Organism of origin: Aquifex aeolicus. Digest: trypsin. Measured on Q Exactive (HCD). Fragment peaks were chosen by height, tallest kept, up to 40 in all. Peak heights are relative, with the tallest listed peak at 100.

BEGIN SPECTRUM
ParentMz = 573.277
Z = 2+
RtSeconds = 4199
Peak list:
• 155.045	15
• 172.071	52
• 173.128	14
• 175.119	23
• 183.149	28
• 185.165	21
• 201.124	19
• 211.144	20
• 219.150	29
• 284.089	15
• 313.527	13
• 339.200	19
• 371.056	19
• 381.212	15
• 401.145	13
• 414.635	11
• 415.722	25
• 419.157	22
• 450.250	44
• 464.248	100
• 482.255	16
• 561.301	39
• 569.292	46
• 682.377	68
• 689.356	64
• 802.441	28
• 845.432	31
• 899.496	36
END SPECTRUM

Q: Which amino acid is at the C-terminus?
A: K, lysine.

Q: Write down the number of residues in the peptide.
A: 10 amino acid residues.

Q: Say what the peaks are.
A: 381.212 is y3+ +SFK; 482.255 is y4+ +T; 569.292 is y5+ +S; 682.377 is y6+ +L; 845.432 is y7+ +Y; 172.071 is b2+ +GN; 464.248 is y4-H2O+; 155.045 is b2-NH3+; 284.089 is b3-NH3+; 173.128 is int(LS-CO); 201.124 is int(LS)

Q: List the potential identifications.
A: GNEYLSTSFK (99%)